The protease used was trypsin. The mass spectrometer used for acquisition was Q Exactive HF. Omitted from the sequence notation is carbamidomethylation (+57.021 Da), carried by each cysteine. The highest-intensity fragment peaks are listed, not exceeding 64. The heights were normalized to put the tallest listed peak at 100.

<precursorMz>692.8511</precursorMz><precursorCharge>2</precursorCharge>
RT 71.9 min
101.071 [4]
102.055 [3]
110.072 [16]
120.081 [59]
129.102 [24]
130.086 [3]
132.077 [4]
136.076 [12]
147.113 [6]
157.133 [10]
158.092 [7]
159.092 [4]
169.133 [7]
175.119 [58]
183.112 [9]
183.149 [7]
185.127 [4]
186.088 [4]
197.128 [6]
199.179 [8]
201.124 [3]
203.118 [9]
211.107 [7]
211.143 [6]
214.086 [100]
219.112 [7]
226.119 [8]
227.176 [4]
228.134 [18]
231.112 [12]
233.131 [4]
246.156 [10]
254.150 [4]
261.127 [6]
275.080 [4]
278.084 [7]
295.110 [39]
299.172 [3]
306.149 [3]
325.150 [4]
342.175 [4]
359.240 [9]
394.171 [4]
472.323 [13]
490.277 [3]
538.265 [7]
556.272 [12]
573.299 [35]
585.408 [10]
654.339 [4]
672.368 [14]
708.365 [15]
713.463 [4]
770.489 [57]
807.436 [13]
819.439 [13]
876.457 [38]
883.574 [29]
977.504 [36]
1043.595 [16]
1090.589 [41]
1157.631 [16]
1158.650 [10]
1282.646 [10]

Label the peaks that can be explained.
immonium E (102.055), immonium F (120.081), y1-NH3 (158.092), y1 (175.119), b2-CH4SO (231.112), b2 (295.110), y5-NH3 (556.272), y5 (573.299), y6 (672.368), y7 (819.439), y8 (876.457), y9 (977.504), y10 (1090.589)

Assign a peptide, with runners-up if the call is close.
FM(+15.99)LTGFVPTAER
Estimated probability: 0.99
Another precursor seems to contribute: INNCLGQILLAR (2+), giving b2 (228.134), y2 (246.156), b3 (342.175), y3 (359.240), y4 (472.323), y5 (585.408), y6 (713.463), y7 (770.489), y8 (883.574)